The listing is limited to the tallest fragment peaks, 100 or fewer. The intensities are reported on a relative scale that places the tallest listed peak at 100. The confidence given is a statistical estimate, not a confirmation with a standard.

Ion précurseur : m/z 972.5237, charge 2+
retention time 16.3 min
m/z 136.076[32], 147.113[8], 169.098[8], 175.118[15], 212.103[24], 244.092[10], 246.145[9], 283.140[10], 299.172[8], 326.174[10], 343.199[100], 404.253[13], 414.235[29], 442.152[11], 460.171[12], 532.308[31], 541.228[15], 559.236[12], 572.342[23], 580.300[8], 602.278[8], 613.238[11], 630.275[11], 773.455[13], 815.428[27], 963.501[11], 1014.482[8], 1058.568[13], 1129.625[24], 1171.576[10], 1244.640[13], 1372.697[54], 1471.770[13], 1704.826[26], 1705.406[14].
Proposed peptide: KGSSLVGADAGEVAGIGATGVK (90%)
Mods: none | Molecular formula: C82H142N24O30 | Matched intensity: 59% | Cleavages seen: 9 of 21 | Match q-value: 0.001 | Neutral mass: 1943.033 Da
Peak assignments: 147.113 y1+, 169.098 b2-NH3+, 244.092 int. GAD, 299.172 int. AGIG, 343.199 int. IGAT, 404.253 y4+, 532.308 y6+, 572.342 b6+, 773.455 y9+, 815.428 b9+, 963.501 precursor-H2O++, 1058.568 y12+, 1129.625 y13+, 1171.576 b13+, 1244.640 y14+, 1372.697 y16+, 1471.770 y17+

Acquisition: Adult equine tapeworms were maintained in vitro and their secretome was fractionated by size exclusion chromatography into extracellular vesicles (EVs) and EV-depleted excretory-secretory products (ESP). Proteomics profiled whole EVs, trypsin-shaved EV surface proteins and EV-depleted ESP to identify putative immune modulators, searched against a new de novo transcriptome. The digest was prepared with trypsin. The spectra were recorded on Q Exactive HF.